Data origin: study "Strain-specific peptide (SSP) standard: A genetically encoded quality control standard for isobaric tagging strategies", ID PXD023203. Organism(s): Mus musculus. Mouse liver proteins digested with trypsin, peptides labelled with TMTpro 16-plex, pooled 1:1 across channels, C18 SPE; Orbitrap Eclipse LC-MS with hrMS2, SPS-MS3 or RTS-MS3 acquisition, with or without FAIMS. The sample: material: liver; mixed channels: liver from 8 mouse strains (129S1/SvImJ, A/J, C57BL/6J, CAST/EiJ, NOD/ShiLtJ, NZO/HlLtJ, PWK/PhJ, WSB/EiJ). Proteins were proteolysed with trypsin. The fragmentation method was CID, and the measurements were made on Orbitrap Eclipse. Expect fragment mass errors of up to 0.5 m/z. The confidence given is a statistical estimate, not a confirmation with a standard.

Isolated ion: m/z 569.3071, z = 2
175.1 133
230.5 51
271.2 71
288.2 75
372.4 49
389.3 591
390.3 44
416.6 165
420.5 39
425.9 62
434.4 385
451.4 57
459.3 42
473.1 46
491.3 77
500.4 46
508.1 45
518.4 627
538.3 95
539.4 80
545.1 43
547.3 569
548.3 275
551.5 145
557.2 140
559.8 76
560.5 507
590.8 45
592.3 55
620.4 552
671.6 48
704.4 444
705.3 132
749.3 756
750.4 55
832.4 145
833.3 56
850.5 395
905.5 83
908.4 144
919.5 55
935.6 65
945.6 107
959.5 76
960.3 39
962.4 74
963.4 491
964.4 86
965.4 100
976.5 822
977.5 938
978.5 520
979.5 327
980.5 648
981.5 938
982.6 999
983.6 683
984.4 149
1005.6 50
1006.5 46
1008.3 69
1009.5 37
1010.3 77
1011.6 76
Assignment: (+304.21)-EGEETLR
Match confidence: very strong
Elemental formula: C41[13C]7H81N11[15N]2O18; Calculated mass: 1136.5998 Da; Explained intensity: 40%; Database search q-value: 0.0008; From protein: Kynureninase (Kynu, Q9CXF0); Precursor neutral mass: 1136.600 Da; Order taken from the database: none
Peak annotations:
mz,ion
175.1,y(1)+ +R
288.2,y(2)+ +L
389.3,y(3)+ +T
518.4,y(4)+ +E
704.4,y(6)+ +GE
434.4,b(1)+ +(+304.21)-E
491.3,b(2)+ +G
620.4,b(3)+ +E
749.3,b(4)+ +E
850.5,b(5)+ +T
963.4,b(6)+ +L
271.2,y(2)-NH3+
372.4,y(3)-NH3+
500.4,y(4)-H2O+
832.4,b(5)-H2O+
945.6,b(6)-H2O+
592.3,a(3)+
935.6,a(6)+
560.5,prec-H2O++
390.3,y(3)+ iso1
705.3,y(6)+ iso1
750.4,b(4)+ iso1
833.3,b(5)-H2O+ iso1
964.4,b(6)+ iso1